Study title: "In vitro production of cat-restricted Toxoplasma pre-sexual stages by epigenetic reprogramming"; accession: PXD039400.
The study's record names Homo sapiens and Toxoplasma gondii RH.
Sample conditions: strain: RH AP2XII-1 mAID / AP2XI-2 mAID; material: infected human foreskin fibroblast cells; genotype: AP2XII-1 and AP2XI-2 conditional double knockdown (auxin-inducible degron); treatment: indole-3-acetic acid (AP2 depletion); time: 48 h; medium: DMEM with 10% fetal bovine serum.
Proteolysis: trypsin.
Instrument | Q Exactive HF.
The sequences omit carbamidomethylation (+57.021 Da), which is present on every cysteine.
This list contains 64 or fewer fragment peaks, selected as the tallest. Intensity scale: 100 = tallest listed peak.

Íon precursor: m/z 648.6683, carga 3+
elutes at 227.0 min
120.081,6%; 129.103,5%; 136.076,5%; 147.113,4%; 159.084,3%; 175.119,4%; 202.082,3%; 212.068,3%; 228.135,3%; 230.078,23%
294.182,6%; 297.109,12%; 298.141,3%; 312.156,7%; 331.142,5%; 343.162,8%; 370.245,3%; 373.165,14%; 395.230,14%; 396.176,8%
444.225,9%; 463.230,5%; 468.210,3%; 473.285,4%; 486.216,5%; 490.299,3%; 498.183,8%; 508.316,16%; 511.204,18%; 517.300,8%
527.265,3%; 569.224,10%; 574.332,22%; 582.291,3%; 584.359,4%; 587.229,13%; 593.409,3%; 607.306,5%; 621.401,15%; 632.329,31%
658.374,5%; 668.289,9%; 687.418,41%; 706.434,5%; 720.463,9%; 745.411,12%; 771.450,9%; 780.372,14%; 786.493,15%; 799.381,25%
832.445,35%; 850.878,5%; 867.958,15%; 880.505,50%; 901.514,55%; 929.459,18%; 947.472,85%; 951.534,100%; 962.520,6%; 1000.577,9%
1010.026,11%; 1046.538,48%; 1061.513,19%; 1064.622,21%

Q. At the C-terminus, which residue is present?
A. Lysine, symbol K.

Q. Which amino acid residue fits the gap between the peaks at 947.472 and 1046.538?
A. That is a gap of 99.066, so it matches valine (V) (residue mass 99.068).

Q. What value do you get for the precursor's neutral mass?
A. Neutral mass = 3 × (m/z − 1.00728) = 1942.983 Da.

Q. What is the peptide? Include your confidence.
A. EAEEGAVLVVDSIDEQLK (99%)

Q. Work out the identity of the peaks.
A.
| m/z | ion |
|---|---|
| 147.113 | y1 |
| 517.300 | y4 |
| 632.329 | y5 |
| 745.411 | y6 |
| 832.445 | y7 |
| 947.472 | y8 |
| 1046.538 | y9 |
| 587.229 | b6 |
| 799.381 | b8 |
| 129.103 | y1-H2O |
| 370.245 | y3-H2O |
| 929.459 | y8-H2O |
| 498.183 | b5-H2O |
| 569.224 | b6-H2O |
| 668.289 | b7-H2O |
| 228.135 | internal GAV |
Looks chimeric with: DNIACVILTFK (2+, m/z 647.35): b2 230.078, y2 294.182, b3 343.162, y3 395.230, y4 508.316, y5 621.401, y6 720.463, y7 880.505, y8 951.534, y9 1064.622